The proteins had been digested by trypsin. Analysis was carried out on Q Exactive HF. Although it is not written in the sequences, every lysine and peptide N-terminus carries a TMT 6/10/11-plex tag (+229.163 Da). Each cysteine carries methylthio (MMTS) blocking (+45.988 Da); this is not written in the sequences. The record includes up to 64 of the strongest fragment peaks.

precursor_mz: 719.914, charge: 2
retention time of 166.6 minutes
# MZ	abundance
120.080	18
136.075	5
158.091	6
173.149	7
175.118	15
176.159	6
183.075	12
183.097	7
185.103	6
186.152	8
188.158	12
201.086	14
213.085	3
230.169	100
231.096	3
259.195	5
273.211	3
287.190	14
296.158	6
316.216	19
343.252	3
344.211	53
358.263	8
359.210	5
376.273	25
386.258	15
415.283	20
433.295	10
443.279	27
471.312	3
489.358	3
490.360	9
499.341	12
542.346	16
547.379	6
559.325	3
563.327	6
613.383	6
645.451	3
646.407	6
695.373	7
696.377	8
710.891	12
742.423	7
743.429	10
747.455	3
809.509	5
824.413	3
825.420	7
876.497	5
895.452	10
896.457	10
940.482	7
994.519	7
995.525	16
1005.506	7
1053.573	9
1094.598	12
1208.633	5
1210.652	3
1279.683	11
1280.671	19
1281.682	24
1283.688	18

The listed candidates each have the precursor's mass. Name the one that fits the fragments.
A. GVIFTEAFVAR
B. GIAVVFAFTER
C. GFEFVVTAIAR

Choice A (GVIFTEAFVAR).

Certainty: secure
Peak labels: {"175.118": "y1", "563.327": "y5", "940.482": "y8", "1053.573": "y9", "287.190": "b1", "386.258": "b2", "499.341": "b3", "646.407": "b4", "747.455": "b5", "876.497": "b6", "1094.598": "b8", "158.091": "y1-NH3", "259.195": "a1", "358.263": "a2", "120.080": "imm(F)", "230.169": "cleaved tag"}